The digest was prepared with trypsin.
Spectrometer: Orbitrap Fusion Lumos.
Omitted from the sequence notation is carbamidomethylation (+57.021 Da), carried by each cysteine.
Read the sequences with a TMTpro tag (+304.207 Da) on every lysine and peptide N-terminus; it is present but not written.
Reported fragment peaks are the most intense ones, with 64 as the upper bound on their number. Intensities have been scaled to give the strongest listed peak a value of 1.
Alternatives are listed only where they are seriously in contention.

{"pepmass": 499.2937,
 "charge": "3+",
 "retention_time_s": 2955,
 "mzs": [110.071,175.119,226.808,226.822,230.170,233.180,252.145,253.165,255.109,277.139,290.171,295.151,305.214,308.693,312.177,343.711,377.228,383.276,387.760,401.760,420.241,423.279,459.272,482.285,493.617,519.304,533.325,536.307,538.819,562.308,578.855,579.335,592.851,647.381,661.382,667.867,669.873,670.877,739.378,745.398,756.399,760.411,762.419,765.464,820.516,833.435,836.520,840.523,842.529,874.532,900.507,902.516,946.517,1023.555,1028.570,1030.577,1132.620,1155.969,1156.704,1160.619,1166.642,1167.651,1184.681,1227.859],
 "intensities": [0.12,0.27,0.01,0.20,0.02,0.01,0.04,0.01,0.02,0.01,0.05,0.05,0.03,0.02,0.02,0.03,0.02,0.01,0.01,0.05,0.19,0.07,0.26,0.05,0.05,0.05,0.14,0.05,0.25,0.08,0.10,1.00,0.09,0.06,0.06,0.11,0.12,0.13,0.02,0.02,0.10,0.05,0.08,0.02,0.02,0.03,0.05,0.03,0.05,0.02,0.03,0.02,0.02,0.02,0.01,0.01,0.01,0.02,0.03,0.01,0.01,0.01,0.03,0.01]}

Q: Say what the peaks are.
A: 175.12 y1 +R | 312.18 y2 +H | 482.29 y4 +GL | 579.34 y5 +P | 290.17 y5^2 | 538.82 y9^2 | 420.24 b1 +D | 533.33 b2 +L | 401.76 b4^2 +LR | 459.27 b5^2 +D | 536.31 b7^2 +PG | 592.85 b8^2 +L | 661.38 b9^2 +H | 295.15 y2-17 | 562.31 y5-17 | 833.44 y7-17 | 946.52 y8-17 | 900.51 b5-17 | 493.62 p-17^3 | 383.28 LLR internal | 110.07 imm H | 305.21 tag ion

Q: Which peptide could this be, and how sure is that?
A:
* DLLRDPGLHR, probability 0.99